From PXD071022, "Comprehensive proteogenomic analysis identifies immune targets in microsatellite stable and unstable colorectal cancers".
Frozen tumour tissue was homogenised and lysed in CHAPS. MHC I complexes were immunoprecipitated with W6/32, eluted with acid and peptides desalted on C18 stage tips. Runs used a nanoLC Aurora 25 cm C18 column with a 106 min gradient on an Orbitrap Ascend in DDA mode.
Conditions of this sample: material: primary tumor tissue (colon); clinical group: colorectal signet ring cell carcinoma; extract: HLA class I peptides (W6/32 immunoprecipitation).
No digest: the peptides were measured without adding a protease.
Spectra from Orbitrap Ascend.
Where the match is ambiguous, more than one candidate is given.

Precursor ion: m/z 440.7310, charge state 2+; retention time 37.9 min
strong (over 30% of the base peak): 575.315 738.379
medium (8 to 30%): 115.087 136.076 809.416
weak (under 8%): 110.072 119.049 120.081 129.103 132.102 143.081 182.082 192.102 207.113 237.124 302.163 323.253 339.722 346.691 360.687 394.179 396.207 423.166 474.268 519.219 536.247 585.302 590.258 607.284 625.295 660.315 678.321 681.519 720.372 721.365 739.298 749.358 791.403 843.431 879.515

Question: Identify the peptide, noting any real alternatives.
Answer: AAYTRDAL, probability 99%

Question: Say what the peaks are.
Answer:
a2 115.087
y1 132.102
imm(Y) 136.076
b2 143.081
y6-H2O 2+ 360.687
y7-H2O 2+ 396.207
y4 474.268
internal YTRD 536.247
y5 575.315
b6-H2O 660.315
b6 678.321
y6-H2O 720.372
a7 721.365
y6 738.379
b7 749.358
y7-H2O 791.403
y7 809.416

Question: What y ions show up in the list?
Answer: y1, y4, y5, y6 and y7.

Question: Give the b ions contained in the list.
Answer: b2, b6 and b7.